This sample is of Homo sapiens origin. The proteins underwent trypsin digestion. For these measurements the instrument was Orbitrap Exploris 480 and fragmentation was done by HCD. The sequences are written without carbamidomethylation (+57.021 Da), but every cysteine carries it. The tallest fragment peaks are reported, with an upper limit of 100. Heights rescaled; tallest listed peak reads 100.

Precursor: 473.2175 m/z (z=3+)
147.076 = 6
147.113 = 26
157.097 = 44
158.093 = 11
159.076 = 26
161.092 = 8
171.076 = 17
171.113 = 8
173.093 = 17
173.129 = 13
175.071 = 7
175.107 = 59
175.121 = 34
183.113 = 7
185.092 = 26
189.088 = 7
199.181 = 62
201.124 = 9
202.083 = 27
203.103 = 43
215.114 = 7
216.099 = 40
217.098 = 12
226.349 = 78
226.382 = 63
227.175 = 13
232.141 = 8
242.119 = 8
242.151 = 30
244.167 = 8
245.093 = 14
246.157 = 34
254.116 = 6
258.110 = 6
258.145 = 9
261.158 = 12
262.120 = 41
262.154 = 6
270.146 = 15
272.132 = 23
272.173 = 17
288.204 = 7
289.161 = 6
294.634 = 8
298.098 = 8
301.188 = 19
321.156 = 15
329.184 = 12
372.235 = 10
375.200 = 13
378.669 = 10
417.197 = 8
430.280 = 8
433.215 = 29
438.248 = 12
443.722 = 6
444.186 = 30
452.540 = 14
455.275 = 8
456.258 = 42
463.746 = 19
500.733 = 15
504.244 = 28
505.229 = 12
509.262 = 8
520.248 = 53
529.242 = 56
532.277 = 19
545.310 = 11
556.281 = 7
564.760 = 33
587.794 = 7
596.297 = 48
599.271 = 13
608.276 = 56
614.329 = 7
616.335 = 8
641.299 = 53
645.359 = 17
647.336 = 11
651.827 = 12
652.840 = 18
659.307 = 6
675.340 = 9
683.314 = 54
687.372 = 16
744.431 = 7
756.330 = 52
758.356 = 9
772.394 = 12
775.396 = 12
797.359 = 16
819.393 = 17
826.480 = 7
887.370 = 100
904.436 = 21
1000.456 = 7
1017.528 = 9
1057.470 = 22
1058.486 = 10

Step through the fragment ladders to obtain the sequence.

The neutral mass calculated from the precursor m/z 473.2175 and charge 3+ is 1416.631 Da.

We read the y series from the C-terminus, starting from water plus a proton (19.018):
y1 175.121: +156.103 = R
y2 246.157: +71.036 = A
y3 375.200: +129.043 = E
y4 504.244: +129.044 = E
y5 641.299: +137.055 = H
y6 756.330: +115.031 = D
y7 887.370: +131.040 = M
y8 1000.456: +113.086 = L/I
y9 1057.470: +57.014 = G
What is left from the last y ion to MH+: 360.17 = an unread stretch

These steps get as far as [360.17]GLMDHEEAR, leaving the gaps open. Mass does not tell L from I, so L stands for either.

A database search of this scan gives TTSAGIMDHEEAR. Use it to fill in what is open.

- TTSA: calculated 360.164, observed 360.17
Peptide mass: 1416.630 Da (calculated).

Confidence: 0.99
Interpreted peaks: 158.093 is y1-NH3 | 175.107 is a2 | 175.121 is y1 | 185.092 is b2-H2O | 203.103 is b2 | 216.099 is int(SAG) | 242.151 is int(AGI) | 246.157 is y2 | 321.156 is y5++ | 329.184 is int(SAGI) | 375.200 is y3 | 378.669 is y6++ | 444.186 is y7++ | 500.733 is y8++ | 504.244 is y4 | 529.242 is y9++ | 564.760 is y10++ | 599.271 is y11-H2O++ | 608.276 is y11++ | 641.299 is y5 | 756.330 is y6 | 887.370 is y7 | 1000.456 is y8 | 1057.470 is y9